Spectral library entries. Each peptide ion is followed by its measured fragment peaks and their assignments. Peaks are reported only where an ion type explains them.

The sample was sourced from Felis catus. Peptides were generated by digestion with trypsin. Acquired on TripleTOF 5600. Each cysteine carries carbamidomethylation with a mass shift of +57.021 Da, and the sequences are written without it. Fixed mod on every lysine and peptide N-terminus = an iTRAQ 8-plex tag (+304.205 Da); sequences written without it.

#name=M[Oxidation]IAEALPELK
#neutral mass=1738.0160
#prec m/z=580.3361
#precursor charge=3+
idx,m/z,rel_int,annotation
1,305.212,301,tag ion
2,451.320,693,y1
3,452.242,1000,b1
4,501.331,238,b2-CH4SO
5,564.404,593,y2
6,565.328,734,b2
7,572.375,180,b3-CH4SO
8,636.375,524,b3
9,693.451,234,y3
10,701.418,417,b4-CH4SO
11,765.400,953,b4
12,772.451,647,b5-CH4SO
13,790.500,149,y4
14,836.458,954,b5
15,949.527,154,b6
//
Certainty: 90%